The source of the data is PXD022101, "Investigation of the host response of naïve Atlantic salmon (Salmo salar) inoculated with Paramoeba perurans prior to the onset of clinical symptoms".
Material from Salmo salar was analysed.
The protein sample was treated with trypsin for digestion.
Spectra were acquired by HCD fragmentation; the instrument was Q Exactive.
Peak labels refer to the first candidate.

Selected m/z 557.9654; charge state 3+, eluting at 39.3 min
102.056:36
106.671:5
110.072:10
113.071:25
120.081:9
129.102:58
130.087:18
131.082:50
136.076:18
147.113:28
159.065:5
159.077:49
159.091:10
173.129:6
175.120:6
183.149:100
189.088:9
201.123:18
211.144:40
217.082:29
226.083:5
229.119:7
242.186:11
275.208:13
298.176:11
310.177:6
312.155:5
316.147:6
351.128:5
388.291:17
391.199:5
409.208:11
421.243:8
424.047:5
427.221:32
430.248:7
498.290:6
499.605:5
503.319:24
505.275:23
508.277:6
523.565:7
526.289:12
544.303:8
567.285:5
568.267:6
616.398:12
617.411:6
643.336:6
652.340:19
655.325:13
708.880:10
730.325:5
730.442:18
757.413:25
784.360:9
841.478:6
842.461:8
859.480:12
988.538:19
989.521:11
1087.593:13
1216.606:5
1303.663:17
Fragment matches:
102.06  imm E
129.10  y1-H2O+
130.09  y1-NH3+
131.08  a2+
147.11  y1+
159.08  b2+
275.21  y2+
298.18  int PLS
316.15  int SEV
388.29  y3+
421.24  y7-H2O++
427.22  int PLSE
430.25  y7++
503.32  y4+
505.28  y13+++
526.29  int PLSEV
544.30  y9++
567.29  b6-H2O+
616.40  y5+
643.34  y11-H2O++
652.34  y11++
655.33  int PLSEVE
708.88  y12++
730.44  y6+
757.41  y13++
841.48  y7-H2O+
842.46  y7-NH3+
859.48  y7+
988.54  y8+
1087.59  y9+
1303.66  y11+
Potential peptides:
#1 GTPLSEVEENLDLKK, 99%
Mods: none | Molecular formula: C72H122N18O27 | Calculated monoisotopic mass: 1670.8727 Da | Matched intensity: 58% | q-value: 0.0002 | Protein match: Antithrombin-III (LOC106613587, A0A1S3T4H3) | Protein positions: 309-323 | Species: Salmo salar | Neutral mass: 1670.874 Da